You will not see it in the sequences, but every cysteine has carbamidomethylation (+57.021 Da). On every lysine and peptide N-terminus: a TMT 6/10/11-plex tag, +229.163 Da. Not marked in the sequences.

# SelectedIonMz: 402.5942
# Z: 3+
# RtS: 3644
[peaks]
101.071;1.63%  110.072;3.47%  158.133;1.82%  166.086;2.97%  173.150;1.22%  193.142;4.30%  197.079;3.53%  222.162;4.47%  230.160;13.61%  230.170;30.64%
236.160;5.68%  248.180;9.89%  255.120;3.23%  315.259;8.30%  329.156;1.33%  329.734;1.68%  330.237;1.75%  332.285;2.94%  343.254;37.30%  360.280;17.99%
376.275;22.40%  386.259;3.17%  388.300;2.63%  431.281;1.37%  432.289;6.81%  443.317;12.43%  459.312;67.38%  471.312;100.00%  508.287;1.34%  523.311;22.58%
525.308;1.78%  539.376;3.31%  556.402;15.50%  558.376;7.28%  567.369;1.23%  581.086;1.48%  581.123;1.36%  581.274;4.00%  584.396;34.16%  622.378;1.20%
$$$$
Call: GVVVVM(ox)K
Confidence: 0.95
Bond coverage: 4 of 6
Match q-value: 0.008
Source protein: Large ribosomal subunit protein eL28 (Rpl28, P41105)
Location: 59-65
Taxon: Mus musculus
Precursor neutral mass: 1204.761 Da
Fragment assignments:
cleaved tag	230.170
y1	376.275
b2	386.259
y2-CH4SO	459.312
y2	523.311
a4	556.402
y3-CH4SO	558.376
b4	584.396
y3	622.378

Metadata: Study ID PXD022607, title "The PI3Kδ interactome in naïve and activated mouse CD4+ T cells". The biological source of the sample is Mus musculus. Conditions of this sample: material: CD4+ T cell blasts; extract: streptavidin affinity purification; mixed: p110δ-AviTag vs control pull-down, unstimulated vs TCR-stimulated. Digestion of the proteins employed trypsin. Instrument used: Q Exactive Plus. Fragmentation used: HCD.